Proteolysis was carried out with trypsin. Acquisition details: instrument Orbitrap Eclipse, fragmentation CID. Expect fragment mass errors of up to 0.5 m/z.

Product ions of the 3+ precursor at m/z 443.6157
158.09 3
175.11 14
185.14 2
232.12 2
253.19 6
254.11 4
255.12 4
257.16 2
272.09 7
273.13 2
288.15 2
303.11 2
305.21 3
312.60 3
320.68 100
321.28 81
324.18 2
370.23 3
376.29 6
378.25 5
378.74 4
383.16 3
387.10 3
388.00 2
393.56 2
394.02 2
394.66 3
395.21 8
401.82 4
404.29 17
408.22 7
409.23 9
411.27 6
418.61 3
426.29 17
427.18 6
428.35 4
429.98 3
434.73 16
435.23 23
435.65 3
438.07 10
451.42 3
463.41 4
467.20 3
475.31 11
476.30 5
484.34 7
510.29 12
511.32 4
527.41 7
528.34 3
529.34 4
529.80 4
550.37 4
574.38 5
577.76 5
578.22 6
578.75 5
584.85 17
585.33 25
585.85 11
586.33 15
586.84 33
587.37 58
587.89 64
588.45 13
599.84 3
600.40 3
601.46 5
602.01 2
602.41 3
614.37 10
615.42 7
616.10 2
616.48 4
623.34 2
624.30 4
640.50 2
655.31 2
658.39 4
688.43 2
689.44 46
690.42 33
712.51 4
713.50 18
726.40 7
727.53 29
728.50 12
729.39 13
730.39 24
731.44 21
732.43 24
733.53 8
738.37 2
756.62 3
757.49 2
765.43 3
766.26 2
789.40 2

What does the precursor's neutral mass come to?
The expression (m/z − 1.00728) × 3 evaluates to 1327.825 Da.

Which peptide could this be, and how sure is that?
[+304.2071]-VAVDIVRPR
Est. probability: 0.99

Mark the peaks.
ion	m/z
y1	175.11
y2	272.09
y4	527.41
y5	640.50
y5^2+	320.68
b1	404.29
b2	475.31
b3	574.38
b4	689.44
y4 iso1	528.34

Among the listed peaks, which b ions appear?
b1, b2, b3 and b4.

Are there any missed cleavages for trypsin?
None were missed.

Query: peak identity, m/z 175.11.
Identity of m/z 175.11: y1 - the last residue (R), charge 1+.